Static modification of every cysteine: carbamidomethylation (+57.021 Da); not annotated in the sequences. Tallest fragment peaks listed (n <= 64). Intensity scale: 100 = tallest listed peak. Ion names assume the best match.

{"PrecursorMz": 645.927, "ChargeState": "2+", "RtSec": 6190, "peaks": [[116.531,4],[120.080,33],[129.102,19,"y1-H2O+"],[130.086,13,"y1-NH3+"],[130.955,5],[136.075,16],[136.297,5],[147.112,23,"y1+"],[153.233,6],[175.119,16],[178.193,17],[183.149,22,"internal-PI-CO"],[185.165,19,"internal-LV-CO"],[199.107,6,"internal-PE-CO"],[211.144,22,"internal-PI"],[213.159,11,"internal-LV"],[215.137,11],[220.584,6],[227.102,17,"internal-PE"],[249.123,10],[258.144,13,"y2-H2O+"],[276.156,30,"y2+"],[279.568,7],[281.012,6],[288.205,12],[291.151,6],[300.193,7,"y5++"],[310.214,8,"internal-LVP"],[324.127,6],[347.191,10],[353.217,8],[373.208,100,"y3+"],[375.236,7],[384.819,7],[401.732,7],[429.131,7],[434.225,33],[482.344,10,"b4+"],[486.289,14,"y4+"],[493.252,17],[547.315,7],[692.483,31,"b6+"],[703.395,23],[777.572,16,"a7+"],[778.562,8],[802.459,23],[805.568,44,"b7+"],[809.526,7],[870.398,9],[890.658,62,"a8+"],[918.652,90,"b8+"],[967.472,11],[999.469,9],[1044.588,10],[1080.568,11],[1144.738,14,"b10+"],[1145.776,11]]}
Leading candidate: RLLVPILLPEK
Confidence: 99%
Other candidates: nothing close
Modifications: none | Molecular formula: C62H111N15O14 | Explained intensity: 60% | Cleavages seen: 6 of 10 | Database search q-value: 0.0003 | From protein: Mannose-P-dolichol utilization defect 1 protein (MPDU1, O75352) | Species: Homo sapiens | Measured neutral mass: 1289.839 Da

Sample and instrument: Sample species: Homo sapiens. The sample: material: retinal pigment epithelium, organelle-enriched fraction; clinical group: no AMD (Minnesota Grading System stage 1). Proteolysis was carried out with trypsin. Mass spectrometer: Orbitrap Fusion Lumos.